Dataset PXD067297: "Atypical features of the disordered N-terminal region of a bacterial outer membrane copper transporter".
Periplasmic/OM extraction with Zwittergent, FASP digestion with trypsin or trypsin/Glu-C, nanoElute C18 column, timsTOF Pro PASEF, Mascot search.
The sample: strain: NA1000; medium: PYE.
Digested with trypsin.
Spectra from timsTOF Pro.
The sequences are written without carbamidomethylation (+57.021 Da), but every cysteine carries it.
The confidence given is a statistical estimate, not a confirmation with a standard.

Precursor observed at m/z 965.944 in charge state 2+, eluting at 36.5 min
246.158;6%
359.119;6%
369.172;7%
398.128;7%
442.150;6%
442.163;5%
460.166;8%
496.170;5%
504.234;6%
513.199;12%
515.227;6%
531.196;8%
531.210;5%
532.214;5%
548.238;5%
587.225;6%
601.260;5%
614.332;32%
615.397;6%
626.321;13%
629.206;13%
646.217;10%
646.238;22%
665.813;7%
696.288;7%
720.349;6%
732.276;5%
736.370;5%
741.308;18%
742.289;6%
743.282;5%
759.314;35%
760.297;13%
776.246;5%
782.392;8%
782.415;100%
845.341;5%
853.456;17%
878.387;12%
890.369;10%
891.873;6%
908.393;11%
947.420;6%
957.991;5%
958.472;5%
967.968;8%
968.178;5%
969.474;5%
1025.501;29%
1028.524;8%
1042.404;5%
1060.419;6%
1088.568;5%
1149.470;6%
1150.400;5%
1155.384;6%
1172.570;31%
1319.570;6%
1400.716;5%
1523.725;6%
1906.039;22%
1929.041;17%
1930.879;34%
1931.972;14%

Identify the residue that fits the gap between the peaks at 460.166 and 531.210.
Gap 71.044: alanine (A), residue mass 71.037.

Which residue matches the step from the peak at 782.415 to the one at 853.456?
Between the peaks lies a gap of 71.041, matching alanine (A), for which the residue mass is 71.037.

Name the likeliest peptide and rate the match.
DENTADIFGDAPAPAAEAR - 99%

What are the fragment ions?
| m/z | ion |
|---|---|
| 782.415 | y8 |
| 759.314 | b7 |
| 1930.879 | p |
| 614.332 | y6 |
| 1172.570 | y12 |
| 1025.501 | y11 |
| 646.238 | b6 |
| 741.308 | b7-H2O |
| 853.456 | y9 |
| 629.206 | b6-NH3 |
| 513.199 | b5-H2O |
| 460.166 | b4 |
| 1060.419 | b10-H2O |
| 246.158 | y2 |
| 742.289 | b7-NH3 |
| 359.119 | b3 |
| 1149.470 | b11 |
| 736.370 | y15^2 |
| 442.163 | b4-H2O |
| 531.210 | b5 |

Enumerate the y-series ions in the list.
y2, y6, y8, y9, y11, y12 and y15.

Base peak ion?
The ion observed at m/z 782.415 is y8. It represents the last 8 residues (PAPAAEAR), charge 1+.